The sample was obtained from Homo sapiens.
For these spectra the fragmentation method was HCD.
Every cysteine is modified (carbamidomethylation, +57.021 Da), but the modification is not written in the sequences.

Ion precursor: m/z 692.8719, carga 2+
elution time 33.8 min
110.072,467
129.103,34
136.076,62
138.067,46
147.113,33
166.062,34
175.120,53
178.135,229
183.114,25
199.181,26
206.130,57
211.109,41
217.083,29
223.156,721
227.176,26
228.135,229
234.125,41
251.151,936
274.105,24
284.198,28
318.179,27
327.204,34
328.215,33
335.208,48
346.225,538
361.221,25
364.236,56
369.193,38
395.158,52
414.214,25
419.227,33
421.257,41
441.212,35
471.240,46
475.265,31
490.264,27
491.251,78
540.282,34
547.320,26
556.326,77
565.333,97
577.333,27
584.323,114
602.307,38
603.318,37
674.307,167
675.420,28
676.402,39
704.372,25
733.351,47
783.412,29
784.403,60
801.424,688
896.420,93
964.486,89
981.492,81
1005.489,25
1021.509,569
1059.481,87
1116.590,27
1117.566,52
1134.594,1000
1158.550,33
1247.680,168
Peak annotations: 175.120: y1 +R; 361.221: y3 +VS; 475.265: y4 +N; 603.318: y5 +Q; 704.372: y6 +T; 801.424: y7 +P; 964.486: y8 +Y; 1021.509: y9 +G; 1134.594: y10 +L; 1247.680: y11 +L; 251.151: b2 +HL; 364.236: b3 +L; 421.257: b4 +G; 584.323: b5 +Y; 783.412: y7-H2O; 784.403: y7-NH3; 1116.590: y10-H2O; 1117.566: y10-NH3; 346.225: b3-H2O; 223.156: a2; 556.326: a5; 199.181: LL-CO internal; 227.176: LL internal; 284.198: LLG internal; 441.212: PTQN internal; 540.282: PTQNV internal; 110.072: H immonium; 136.076: Y immonium
Best match: HLLGYPTQNVSR
How sure: 0.99
Also possible: none found
Modified residues: none
Elemental formula: C61H97N19O18
Calculated mass: 1383.7259 Da
Precursor error: +2.4 ppm
Explained intensity: 75%
Observed mass: 1383.729 Da